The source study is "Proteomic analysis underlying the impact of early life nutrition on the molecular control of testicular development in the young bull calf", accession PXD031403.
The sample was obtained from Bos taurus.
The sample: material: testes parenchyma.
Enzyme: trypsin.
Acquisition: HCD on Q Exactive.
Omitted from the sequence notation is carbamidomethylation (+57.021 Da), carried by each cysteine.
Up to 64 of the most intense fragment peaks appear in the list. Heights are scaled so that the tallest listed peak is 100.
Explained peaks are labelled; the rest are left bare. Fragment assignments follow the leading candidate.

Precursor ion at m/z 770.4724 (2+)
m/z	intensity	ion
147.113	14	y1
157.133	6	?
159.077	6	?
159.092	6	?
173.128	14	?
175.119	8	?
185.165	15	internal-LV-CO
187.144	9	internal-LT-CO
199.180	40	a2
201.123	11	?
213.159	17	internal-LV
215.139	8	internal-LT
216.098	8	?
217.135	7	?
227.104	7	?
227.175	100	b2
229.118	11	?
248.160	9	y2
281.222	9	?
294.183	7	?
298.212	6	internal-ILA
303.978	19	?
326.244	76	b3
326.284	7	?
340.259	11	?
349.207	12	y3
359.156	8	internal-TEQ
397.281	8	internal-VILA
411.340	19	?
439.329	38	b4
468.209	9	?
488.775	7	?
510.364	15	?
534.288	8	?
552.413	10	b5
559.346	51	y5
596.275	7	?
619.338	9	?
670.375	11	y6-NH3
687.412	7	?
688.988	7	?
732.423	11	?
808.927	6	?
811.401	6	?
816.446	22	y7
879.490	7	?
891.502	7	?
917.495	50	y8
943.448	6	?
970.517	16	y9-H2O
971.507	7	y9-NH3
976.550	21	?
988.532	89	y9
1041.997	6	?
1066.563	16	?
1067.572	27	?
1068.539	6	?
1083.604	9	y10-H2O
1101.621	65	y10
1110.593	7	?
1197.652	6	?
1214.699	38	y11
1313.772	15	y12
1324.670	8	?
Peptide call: LLVILATEQPLTTK [99%]
Error: +1.2 ppm | Share of listed intensity explained: 67% | Cleavages seen: 10 of 13 | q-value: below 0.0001